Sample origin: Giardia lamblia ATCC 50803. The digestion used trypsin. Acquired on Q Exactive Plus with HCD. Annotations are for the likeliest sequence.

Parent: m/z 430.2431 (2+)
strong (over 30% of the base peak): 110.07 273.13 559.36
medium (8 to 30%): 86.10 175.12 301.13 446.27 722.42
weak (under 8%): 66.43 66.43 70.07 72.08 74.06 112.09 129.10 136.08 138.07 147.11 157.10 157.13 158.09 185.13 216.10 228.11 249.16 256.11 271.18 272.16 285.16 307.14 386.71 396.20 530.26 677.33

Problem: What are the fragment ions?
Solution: T immonium (74.06), L/I immonium (86.10), H immonium (110.07), R-NH3 immonium (112.09), Y immonium (136.08), y_1-NH3 (158.09), y_1 (175.12), y_2-NH3 (271.18), IGT internal (272.16), a_2 (273.13), b_2 (301.13), b_3-H2O (396.20), y_4 (446.27), y_5 (559.36), y_6 (722.42)

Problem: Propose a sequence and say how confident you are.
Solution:
- HYIGTIR [probable, 95%]